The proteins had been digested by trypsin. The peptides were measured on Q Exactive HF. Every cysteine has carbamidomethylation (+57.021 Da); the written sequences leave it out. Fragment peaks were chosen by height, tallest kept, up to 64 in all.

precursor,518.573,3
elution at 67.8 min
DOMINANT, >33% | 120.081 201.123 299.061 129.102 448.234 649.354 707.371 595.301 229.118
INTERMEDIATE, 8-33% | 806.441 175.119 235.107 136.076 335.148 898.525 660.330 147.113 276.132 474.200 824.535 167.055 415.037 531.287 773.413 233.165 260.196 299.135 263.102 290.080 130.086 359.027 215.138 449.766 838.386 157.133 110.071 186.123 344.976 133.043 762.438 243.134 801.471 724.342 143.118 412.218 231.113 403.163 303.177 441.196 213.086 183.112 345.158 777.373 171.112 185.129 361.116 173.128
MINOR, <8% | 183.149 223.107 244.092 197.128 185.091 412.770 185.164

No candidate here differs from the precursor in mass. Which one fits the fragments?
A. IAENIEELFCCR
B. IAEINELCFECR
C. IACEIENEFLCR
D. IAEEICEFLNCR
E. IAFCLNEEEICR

C fits best.

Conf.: 99%
Interpreted peaks: F immonium 120.081 | C(cam) immonium 133.043 | a2 157.133 | y1 175.119 | b2 185.129 | y2 335.148 | b3 345.158 | internal ACE 361.116 | internal CEI 403.163 | y3 448.234 | b4 474.200 | y4 595.301 | y5 724.342 | y6 838.386